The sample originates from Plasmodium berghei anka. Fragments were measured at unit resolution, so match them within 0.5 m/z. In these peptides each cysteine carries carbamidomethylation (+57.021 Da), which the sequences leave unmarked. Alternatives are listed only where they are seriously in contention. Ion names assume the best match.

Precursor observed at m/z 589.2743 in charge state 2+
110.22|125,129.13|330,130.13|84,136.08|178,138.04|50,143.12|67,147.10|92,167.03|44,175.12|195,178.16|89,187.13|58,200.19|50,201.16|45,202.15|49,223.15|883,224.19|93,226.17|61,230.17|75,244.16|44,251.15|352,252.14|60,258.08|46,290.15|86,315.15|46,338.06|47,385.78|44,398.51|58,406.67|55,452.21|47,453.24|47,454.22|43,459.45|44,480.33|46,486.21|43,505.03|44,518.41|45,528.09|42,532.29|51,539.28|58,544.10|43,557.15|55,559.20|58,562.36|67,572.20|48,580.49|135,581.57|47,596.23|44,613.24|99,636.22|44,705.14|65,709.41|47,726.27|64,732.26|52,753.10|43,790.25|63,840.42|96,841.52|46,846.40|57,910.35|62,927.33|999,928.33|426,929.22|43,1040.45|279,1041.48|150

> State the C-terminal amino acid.
Arginine (R).

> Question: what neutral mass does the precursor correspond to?
The neutral mass is 1176.534 Da, from (m/z − 1.00728) × 2.

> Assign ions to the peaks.
136.08: immonium Y | 175.12: y1 | 223.15: a2 | 251.15: b2 | 290.15: y2 | 452.21: b4 | 453.24: y3 | 580.49: parent-H2O++ | 596.23: y4-NH3 | 613.24: y4 | 726.27: y5 | 840.42: y6 | 841.52: y6 isotope | 910.35: y7-NH3 | 927.33: y7 | 928.33: y7 isotope | 1040.45: y8 | 1041.48: y8 isotope

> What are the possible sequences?
HISNICYDR
Est. probability: 0.99

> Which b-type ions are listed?
b2 and b4.

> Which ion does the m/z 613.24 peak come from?
The peak at m/z 613.24 belongs to y4, i.e. the last 4 residues (CYDR), charge 1+.